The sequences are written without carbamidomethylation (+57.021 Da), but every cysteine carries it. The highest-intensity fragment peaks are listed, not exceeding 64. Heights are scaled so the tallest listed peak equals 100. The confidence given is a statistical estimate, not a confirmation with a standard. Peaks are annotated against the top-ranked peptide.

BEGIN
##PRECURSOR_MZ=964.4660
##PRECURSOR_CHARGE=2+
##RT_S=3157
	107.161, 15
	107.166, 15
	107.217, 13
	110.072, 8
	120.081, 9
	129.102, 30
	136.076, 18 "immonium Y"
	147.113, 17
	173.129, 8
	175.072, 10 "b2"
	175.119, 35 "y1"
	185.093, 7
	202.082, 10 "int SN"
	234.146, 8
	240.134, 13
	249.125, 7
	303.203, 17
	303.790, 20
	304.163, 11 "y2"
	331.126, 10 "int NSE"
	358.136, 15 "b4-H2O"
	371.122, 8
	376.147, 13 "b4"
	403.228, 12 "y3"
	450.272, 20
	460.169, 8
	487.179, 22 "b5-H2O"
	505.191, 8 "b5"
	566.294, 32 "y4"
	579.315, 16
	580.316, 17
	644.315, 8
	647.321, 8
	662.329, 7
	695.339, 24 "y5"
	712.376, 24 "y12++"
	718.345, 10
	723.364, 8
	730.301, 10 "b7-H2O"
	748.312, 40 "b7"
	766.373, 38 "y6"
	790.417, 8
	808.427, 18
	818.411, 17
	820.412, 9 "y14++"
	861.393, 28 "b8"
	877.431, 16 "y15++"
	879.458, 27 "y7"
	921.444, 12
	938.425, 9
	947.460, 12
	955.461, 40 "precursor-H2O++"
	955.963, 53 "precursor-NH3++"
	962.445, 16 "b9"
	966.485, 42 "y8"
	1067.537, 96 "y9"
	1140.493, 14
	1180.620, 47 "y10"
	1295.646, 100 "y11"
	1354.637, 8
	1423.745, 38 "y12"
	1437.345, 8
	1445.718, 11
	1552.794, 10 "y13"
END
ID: SSNSEKDLTSLAEYVER [high, 99%]
Molecular formula: C80H130N22O33; Calculated monoisotopic mass: 1926.9171 Da; Explained intensity: 67%; Cleavages seen: 15 of 16; Neutral mass: 1926.917 Da; Order not fixed by the main ion series: none

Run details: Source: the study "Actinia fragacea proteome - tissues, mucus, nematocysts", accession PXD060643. Origin (species): Actinia fragacea. Sample conditions: extract: SDT buffer protein extract, trypsin digest. Enzyme: trypsin. Acquisition details: instrument Q Exactive HF, fragmentation HCD.